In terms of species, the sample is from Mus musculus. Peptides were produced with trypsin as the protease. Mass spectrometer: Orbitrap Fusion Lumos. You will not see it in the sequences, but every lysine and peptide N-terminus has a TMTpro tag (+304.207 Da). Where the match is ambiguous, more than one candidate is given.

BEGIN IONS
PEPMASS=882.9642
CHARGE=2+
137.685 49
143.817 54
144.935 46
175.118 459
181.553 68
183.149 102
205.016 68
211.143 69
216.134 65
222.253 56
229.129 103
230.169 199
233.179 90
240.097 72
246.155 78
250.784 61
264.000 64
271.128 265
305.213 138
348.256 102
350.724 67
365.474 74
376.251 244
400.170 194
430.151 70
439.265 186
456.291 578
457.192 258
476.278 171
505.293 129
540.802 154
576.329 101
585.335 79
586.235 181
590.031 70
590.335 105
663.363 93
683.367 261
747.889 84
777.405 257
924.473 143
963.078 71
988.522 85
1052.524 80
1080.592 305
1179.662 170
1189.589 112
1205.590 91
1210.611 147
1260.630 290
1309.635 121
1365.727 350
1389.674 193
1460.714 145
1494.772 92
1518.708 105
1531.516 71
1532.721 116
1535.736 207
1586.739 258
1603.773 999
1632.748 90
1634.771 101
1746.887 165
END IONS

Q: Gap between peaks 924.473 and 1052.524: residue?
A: Delta = 128.051; match: glutamine (Q) (residue mass 128.059).

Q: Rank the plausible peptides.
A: {"AEASNFQQEPIAR": "99%"}

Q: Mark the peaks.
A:
y1 175.118
y2-17 229.129
y2 246.155
whole tag 305.213
a1 348.256
b1 376.251
y4-17 439.265
y4 456.291
b2 505.293
b3 576.329
y5 585.335
b4 663.363
b5 777.405
b6 924.473
y8 988.522
b7 1052.524
y10 1189.589
y11 1260.630
b9 1309.635
y12 1389.674

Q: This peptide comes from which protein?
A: Synaptopodin (Synpo, Q8CC35), residues 656 to 668.

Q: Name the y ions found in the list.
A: y1, y2, y4, y5, y8, y10, y11 and y12.